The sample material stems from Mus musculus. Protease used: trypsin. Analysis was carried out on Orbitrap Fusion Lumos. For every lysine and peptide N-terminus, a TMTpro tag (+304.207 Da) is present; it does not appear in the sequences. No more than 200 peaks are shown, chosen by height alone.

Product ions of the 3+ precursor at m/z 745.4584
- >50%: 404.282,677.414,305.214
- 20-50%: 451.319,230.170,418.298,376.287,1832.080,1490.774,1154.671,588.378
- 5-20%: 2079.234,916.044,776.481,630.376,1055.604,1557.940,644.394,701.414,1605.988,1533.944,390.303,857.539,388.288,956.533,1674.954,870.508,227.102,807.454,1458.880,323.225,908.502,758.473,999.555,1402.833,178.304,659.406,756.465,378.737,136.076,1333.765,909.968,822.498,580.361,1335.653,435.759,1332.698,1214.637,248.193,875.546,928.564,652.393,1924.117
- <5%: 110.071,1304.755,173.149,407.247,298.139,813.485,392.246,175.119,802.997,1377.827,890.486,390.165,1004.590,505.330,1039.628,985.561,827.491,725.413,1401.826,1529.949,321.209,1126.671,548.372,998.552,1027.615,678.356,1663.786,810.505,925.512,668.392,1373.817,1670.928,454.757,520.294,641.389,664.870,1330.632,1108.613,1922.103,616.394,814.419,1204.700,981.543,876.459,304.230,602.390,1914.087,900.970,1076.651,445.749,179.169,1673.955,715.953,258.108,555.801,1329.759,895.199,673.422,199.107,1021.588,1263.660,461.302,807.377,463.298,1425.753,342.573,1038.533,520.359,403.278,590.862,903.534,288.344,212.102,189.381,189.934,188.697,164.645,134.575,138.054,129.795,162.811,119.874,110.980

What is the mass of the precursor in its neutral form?
2233.353 Da. Working: subtract the proton mass 1.00728 from the m/z, then multiply by 3.

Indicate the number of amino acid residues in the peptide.
Length: 12 residues.

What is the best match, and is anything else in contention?
1) VPEAPKEVVPEK (confidence 99%)

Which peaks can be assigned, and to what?
404.282 is b1, 677.414 is y3, 305.214 is intact tag, 451.319 is y1, 376.287 is a1, 916.044 is y11²⁺, 776.481 is y4, 630.376 is b3, 1557.940 is b9, 701.414 is b4, 1533.944 is y8, 857.539 is y5-H2O, 956.533 is internal PEAPKE, 1458.880 is b8, 758.473 is y4-H2O, 659.406 is y3-H2O, 580.361 is y2, 875.546 is y5, 298.139 is internal PEA, 802.997 is y9²⁺, 1004.590 is y6, 827.491 is internal PEAPK, 1529.949 is a9, 673.422 is a4

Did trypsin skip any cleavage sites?
The count is 1, after K6.

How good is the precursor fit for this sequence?
The theoretical value, m/z 745.4574, yields a relative error of +1.3 ppm.

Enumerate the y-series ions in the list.
y1, y2, y3, y4, y5, y6, y8, y9 and y11.